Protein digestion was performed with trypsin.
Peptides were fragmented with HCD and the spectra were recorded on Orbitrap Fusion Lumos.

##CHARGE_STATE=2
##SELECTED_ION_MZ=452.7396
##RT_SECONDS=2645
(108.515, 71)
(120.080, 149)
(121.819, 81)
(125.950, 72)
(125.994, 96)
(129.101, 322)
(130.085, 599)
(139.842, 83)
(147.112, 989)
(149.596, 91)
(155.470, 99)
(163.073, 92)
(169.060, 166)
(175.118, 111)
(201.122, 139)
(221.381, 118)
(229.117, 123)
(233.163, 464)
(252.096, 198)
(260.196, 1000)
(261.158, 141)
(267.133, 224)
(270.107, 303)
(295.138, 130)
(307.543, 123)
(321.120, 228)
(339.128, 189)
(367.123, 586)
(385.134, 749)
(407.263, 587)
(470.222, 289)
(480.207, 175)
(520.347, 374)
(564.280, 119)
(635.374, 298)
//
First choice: [Glu->pyro-Glu]-EGTDLFLK (0.75); else other (0.25)
Fragment ions: {"imm. F": 120.08, "y1-H2O": 129.10, "y1-NH3": 130.09, "y1": 147.11, "b2": 169.06, "DL-CO internal": 201.12, "DL internal": 229.12, "LF-CO internal": 233.16, "b3-H2O": 252.10, "y2": 260.20, "LF internal": 261.16, "b3": 270.11, "b4-H2O": 367.12, "b4": 385.13, "y3": 407.26, "b5-H2O": 480.21, "y4": 520.35, "y5": 635.37}